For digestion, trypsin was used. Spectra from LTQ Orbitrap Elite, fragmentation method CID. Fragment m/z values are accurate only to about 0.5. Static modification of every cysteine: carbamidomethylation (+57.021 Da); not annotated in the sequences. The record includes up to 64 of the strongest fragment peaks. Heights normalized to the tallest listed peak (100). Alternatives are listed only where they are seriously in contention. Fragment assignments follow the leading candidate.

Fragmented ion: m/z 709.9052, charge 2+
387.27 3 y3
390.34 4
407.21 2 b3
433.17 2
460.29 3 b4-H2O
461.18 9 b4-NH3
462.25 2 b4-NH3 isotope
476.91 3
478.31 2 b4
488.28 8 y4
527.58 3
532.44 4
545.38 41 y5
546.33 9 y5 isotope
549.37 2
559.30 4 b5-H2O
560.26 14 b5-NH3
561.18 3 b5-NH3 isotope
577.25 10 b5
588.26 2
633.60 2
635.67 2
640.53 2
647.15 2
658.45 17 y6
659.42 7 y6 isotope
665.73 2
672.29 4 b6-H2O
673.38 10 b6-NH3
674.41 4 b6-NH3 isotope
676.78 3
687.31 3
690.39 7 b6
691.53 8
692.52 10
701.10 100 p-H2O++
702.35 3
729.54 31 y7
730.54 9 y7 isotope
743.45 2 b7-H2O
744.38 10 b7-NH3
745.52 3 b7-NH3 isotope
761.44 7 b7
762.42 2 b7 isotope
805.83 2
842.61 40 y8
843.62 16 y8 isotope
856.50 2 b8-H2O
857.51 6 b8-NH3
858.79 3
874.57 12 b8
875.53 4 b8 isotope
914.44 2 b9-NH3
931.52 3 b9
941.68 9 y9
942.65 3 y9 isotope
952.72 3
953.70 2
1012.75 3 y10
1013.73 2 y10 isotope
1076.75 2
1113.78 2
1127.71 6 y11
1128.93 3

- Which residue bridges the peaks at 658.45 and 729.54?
  The separation is 71.09, consistent with alanine (A) at residue mass 71.04.

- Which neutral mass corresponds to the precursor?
  M = (m/z − 1.00728) × 2 = 1417.796 Da.

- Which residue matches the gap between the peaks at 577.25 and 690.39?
  Taking the difference yields 113.14, in agreement with leucine or isoleucine (L/I), residue mass 113.08.

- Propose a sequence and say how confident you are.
  QYDAVIALGTVIR
Confidence in the match: 99%